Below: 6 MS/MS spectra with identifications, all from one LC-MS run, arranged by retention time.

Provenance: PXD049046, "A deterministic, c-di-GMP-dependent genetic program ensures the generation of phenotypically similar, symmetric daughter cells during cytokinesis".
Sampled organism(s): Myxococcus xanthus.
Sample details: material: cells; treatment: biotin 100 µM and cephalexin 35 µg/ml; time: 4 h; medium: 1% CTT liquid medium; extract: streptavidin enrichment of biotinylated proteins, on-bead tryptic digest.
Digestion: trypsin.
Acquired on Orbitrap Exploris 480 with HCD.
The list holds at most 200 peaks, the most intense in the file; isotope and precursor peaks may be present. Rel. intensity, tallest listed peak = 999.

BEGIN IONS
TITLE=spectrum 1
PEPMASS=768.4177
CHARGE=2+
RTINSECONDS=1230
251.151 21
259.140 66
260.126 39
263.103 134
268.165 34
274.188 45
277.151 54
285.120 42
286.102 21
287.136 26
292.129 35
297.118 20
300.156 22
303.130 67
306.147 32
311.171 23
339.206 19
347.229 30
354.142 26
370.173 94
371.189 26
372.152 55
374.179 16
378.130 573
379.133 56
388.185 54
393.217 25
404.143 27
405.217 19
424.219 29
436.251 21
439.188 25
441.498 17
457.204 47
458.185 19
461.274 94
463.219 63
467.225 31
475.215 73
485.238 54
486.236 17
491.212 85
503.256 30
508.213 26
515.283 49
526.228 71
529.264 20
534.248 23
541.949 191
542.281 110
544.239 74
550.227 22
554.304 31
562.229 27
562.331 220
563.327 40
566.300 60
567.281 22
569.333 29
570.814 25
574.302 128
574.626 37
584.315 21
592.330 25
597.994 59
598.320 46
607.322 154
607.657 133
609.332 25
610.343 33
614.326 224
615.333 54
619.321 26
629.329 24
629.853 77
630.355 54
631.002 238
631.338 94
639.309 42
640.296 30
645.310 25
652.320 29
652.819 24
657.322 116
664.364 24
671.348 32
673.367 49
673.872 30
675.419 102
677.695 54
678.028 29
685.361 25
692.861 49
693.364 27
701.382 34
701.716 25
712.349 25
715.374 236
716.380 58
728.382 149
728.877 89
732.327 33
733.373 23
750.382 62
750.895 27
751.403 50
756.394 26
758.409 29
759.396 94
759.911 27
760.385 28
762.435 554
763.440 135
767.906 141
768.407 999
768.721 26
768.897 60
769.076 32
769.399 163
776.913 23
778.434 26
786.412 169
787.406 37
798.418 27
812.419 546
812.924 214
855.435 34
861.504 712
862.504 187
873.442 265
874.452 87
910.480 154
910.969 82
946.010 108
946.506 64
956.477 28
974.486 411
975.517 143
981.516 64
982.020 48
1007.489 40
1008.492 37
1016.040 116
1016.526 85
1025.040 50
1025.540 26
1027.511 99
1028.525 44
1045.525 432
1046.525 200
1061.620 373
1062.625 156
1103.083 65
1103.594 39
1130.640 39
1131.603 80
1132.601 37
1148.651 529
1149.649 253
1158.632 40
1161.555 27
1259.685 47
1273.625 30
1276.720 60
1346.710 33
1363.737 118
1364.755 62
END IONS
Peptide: TASQSSIVSITNVTK (very strong, 99%)
Matched intensity: 28%
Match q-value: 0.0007
Precursor neutral mass: 1534.821 Da
Explained peaks:
ion	m/z
b3	260.13
SQS-H2O internal	285.12
ASQ internal	287.14
SQS internal	303.13
y3	347.23
b4-H2O	370.17
b4	388.19
b5-H2O	457.20
b5-NH3	458.19
y4	461.27
b5	475.22
b6-H2O	544.24
y12-H2O^2	629.85
y12-H2O^2 M+1	630.36
b7-H2O	657.32
y13-H2O^2	673.37
y13-H2O^2 M+1	673.87
b8-H2O	756.39
prec-NH3^2	759.91
y7	762.44
y7 M+1	763.44
y8	861.50
y8 M+1	862.50
y10	1061.62
y10 M+1	1062.63
y11-H2O	1130.64
y11	1148.65
y11 M+1	1149.65
y12-NH3	1259.69
y12	1276.72
y13-NH3	1346.71
y13	1363.74

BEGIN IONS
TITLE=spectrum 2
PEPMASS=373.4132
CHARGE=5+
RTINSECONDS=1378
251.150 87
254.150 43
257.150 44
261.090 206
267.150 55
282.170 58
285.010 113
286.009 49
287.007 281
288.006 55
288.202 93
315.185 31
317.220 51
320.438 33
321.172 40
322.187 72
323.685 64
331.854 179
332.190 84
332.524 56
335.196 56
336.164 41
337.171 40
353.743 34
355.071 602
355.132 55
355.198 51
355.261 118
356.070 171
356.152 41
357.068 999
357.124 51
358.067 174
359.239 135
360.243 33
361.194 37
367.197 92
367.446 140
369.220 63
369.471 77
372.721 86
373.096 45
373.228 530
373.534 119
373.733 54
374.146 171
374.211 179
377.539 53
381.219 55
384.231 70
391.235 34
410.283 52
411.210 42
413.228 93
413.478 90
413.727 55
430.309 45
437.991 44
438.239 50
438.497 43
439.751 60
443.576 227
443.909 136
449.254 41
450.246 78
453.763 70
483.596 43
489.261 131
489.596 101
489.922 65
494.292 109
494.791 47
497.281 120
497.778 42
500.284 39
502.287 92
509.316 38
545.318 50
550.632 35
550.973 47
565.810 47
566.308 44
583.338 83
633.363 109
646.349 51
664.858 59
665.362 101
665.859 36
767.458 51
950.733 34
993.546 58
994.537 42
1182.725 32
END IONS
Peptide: LVALHPTHPEALSHLAR isolated at M+1 (very strong, 99%)
Matched intensity: 22%
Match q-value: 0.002
Precursor neutral mass: 1862.030 Da (M+1 peak)
Explained peaks:
ion	m/z
y9^3	331.85
y9^3 M+1	332.19
y9^3 M+2	332.52
y3	359.24
y3 M+1	360.24
y10^3	377.54
y7^2	384.23
y8-H2O^2	439.75
y12^3	443.58
y12^3 M+1	443.91
y13^3	489.26
y13^3 M+1	489.60
y9^2	497.28
y9^2 M+1	497.78
y15^3	550.63
y10^2	565.81
y10^2 M+1	566.31
y5	583.34
y12^2	664.86
y12^2 M+1	665.36
y12^2 M+2	665.86
y7	767.46
y9	993.55

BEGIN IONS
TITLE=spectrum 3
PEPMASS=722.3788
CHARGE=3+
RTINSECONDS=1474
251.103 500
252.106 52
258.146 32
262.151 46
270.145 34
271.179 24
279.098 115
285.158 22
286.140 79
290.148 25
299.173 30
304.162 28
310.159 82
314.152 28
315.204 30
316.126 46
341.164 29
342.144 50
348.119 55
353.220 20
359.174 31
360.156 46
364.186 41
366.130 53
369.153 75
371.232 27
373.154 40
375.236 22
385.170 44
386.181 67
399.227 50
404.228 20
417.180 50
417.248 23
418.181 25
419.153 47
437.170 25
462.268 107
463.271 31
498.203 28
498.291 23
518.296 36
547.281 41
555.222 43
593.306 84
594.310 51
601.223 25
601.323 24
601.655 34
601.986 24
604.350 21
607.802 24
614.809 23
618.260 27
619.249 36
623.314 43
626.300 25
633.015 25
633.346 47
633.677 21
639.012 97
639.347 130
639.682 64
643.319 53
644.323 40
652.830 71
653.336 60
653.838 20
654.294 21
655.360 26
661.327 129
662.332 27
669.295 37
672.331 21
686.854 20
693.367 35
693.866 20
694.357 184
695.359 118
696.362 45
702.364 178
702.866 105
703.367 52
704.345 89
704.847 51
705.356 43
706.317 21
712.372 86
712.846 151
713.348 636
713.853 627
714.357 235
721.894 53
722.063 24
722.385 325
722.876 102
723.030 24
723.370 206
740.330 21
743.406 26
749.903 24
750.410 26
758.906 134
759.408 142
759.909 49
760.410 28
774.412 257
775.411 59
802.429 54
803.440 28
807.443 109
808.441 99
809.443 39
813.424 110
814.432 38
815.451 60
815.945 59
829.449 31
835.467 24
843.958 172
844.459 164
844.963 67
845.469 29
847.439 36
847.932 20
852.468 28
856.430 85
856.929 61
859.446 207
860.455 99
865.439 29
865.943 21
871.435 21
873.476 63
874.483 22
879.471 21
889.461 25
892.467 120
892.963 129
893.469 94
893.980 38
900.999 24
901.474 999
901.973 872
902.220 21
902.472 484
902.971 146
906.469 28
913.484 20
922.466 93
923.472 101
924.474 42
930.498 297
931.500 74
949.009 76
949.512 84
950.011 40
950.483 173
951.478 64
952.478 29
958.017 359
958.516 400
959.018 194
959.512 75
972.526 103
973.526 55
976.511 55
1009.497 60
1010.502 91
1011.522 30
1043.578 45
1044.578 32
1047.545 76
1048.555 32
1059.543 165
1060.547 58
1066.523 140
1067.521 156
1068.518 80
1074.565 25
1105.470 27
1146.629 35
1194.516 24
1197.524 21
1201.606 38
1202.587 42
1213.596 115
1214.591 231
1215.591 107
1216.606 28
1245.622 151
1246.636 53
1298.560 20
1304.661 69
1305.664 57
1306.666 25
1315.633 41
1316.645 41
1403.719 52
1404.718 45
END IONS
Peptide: SYIN[+0.9840]GLIVK[+226.0776]HTGHTIER (strong, 90%)
Matched intensity: 45%
Precursor neutral mass: 2164.115 Da
Explained peaks:
ion	m/z
b2	251.10
b2 M+1	252.11
IN[+0.9840]G internal	286.14
y2	304.16
b3	364.19
IN[+0.9840]GL internal	399.23
y3	417.25
y4	518.30
y15^3	639.01
y15^3 M+1	639.35
y15^3 M+2	639.68
y9^2	652.83
y9^2 M+1	653.34
y9^2 M+2	653.84
y5	655.36
y10-H2O^2	693.37
y10-H2O^2 M+1	693.87
y6-H2O	694.36
y6-H2O M+1	695.36
y6-H2O M+2	696.36
y10^2	702.36
y10^2 M+1	702.87
y10^2 M+2	703.37
y6	712.37
y11-H2O^2	749.90
y11-H2O^2 M+1	750.41
y11^2	758.91
y11^2 M+1	759.41
y11^2 M+2	759.91
y11^2 M+3	760.41
y7	813.42
y7 M+1	814.43
y12^2	815.45
y12^2 M+1	815.95
y13^2	843.96
y13^2 M+1	844.46
y13^2 M+2	844.96
y13^2 M+3	845.47
y14-H2O^2	892.47
y14-H2O^2 M+1	892.96
y14-H2O^2 M+2	893.47
y14^2	901.47
y14^2 M+1	901.97
y14^2 M+2	902.47
y14^2 M+3	902.97
y15-H2O^2	949.01
y15-H2O^2 M+1	949.51
y15-H2O^2 M+2	950.01
y8	950.48
y8 M+1	951.48
y8 M+2	952.48
y15^2	958.02
y15^2 M+1	958.52
y15^2 M+2	959.02
y15^2 M+3	959.51
y9	1304.66
y9 M+1	1305.66
y9 M+2	1306.67
y10	1403.72
y10 M+1	1404.72

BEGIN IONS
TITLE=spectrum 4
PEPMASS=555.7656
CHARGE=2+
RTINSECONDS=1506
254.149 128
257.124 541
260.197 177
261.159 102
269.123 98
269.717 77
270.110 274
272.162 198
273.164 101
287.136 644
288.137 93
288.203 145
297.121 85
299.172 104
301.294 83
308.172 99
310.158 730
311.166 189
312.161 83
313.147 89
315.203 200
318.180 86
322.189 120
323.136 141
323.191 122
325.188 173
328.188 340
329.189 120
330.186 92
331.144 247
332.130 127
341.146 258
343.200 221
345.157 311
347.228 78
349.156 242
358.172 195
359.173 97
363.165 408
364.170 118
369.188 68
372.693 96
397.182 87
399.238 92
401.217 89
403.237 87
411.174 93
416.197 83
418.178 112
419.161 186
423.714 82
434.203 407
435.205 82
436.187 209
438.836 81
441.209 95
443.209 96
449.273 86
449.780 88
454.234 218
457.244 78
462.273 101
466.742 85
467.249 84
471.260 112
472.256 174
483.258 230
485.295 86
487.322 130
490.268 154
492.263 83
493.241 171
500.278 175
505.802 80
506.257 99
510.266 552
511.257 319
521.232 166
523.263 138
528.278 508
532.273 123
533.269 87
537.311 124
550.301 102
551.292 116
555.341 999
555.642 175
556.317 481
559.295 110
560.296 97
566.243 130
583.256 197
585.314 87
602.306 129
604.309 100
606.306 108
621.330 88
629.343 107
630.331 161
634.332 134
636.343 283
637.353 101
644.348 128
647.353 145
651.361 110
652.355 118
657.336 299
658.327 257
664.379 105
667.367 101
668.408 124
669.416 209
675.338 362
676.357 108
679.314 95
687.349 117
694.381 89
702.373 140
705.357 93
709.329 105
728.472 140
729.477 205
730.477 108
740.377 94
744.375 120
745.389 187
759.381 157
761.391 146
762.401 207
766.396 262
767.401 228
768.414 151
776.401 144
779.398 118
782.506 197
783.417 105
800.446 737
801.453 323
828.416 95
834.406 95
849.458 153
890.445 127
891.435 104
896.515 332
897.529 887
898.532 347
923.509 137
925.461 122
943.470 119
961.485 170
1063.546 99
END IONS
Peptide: GQATGLFSQAM (very strong, 98%)
Matched intensity: 32%
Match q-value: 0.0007
Precursor neutral mass: 1109.517 Da
Explained peaks:
ion	m/z
TGL-H2O internal	254.15
b3	257.12
SQA-H2O internal	269.12
TGL internal	272.16
SQA internal	287.14
SQA internal M+1	288.14
GLF internal	318.18
y3-H2O	331.14
y3-NH3	332.13
b4-NH3	341.15
ATGL internal	343.20
FSQ-H2O internal	345.16
y3	349.16
b4	358.17
b4 M+1	359.17
FSQ internal	363.17
FSQ internal M+1	364.17
b5-H2O	397.18
y4-H2O	418.18
y4-NH3	419.16
FSQA internal	434.20
FSQA internal M+1	435.21
y4	436.19
b6-H2O	510.27
b6-NH3	511.26
b6	528.28
y5	583.26
a7	647.35
b7-H2O	657.34
b7-NH3	658.33
b7	675.34
y6-NH3	679.31
b8-H2O	744.38
b9	890.45
y9	925.46
b10-H2O	943.47
b10	961.49

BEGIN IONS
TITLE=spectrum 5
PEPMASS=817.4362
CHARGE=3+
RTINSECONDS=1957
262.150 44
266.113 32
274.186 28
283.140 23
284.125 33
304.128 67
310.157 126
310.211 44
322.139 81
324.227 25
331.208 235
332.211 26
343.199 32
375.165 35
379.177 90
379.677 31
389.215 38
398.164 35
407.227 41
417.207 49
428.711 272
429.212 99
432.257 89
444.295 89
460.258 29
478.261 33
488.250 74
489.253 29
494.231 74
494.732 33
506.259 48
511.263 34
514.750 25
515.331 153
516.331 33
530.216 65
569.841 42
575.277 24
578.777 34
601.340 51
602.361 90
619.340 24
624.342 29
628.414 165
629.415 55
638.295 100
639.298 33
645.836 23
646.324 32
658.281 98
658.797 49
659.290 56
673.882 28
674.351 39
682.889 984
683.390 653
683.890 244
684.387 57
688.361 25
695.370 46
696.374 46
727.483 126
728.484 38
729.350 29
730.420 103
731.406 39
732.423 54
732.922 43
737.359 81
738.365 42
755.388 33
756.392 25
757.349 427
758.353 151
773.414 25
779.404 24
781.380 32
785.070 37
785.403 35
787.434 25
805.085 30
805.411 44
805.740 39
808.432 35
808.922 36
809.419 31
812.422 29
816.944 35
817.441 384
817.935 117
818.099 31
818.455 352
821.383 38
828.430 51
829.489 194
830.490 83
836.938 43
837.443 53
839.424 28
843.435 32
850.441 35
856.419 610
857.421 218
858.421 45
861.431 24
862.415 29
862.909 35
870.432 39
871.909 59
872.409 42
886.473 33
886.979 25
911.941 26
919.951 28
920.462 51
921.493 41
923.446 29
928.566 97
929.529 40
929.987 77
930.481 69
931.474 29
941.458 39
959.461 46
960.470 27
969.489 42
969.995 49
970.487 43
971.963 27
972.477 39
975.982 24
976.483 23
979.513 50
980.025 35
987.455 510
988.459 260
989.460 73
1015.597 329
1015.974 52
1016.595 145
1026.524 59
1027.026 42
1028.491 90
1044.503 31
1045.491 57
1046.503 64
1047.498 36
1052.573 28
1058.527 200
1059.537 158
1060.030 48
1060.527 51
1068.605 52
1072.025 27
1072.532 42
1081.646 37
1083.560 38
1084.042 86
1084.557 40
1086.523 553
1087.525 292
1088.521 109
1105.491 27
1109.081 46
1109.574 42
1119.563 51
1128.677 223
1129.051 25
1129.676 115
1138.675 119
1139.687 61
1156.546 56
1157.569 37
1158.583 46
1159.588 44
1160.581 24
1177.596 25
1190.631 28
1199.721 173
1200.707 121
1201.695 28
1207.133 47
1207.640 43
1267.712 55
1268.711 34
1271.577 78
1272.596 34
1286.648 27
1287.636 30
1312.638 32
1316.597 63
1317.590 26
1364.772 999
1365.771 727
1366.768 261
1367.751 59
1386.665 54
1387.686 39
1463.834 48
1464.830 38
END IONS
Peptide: REEDGAVVMVPEGK[+226.0776]VLAIGVR (strong, 90%)
Matched intensity: 58%
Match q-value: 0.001
Precursor neutral mass: 2449.287 Da
Explained peaks:
ion	m/z
PEG-H2O internal	266.11
y2	274.19
PEG internal	284.13
y3	331.21
y3 M+1	332.21
b7^2	379.18
b7^2 M+1	379.68
b3-NH3	398.16
b8^2	428.71
b8^2 M+1	429.21
y4	444.30
b9^2	494.23
b9^2 M+1	494.73
y5	515.33
y5 M+1	516.33
b4	530.22
y9^2	569.84
y6	628.41
y6 M+1	629.42
PEGK[+226.0776] internal	638.30
PEGK[+226.0776] internal M+1	639.30
b6	658.28
y11-H2O^2	673.88
y11^2	682.89
y11^2 M+1	683.39
y11^2 M+2	683.89
y11^2 M+3	684.39
y7	727.48
y7 M+1	728.48
a7	729.35
y12^2	732.42
y12^2 M+1	732.92
PEGK[+226.0776]V internal	737.36
PEGK[+226.0776]V internal M+1	738.37
b7	757.35
b7 M+1	758.35
b8	856.42
b8 M+1	857.42
b8 M+2	858.42
b14^2	862.42
b14^2 M+1	862.91
b15^2	911.94
a9	959.46
a9 M+1	960.47
b9	987.46
b9 M+1	988.46
b9 M+2	989.46
a10	1058.53
a10 M+1	1059.54
y8	1081.65
b10	1086.52
b10 M+1	1087.53
b10 M+2	1088.52
y9	1138.68
y9 M+1	1139.69
y10	1267.71
y10 M+1	1268.71
y11	1364.77
y11 M+1	1365.77
y11 M+2	1366.77
y12	1463.83
y12 M+1	1464.83

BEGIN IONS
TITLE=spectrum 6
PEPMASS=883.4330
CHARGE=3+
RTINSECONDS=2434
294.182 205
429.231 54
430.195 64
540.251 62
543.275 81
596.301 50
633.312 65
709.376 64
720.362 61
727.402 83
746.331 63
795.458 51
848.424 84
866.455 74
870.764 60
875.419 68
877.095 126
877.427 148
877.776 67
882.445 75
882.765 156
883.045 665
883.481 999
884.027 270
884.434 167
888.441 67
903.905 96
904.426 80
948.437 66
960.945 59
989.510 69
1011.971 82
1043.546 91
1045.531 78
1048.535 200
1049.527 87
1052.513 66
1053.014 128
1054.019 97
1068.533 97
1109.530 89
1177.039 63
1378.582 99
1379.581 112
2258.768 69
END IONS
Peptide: EGDKIAILSDILGDEDHLGDMDFK isolated at M+2 (strong, 90%)
Matched intensity: 29%
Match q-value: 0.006
Precursor neutral mass: 2647.277 Da (M+2 peak)
Explained peaks:
ion	m/z
y2	294.18
b4	430.20
y4	540.25
b5	543.28
b6-H2O	596.30
b7-H2O	709.38
b7	727.40
y13^2	746.33
prec-NH3^3	877.10
prec-NH3^3 M+1	877.43
prec^3	882.77
y16^2	903.91
y19^2	1052.51
y19^2 M+1	1053.01
b22^2	1177.04
y12	1378.58
y12 M+1	1379.58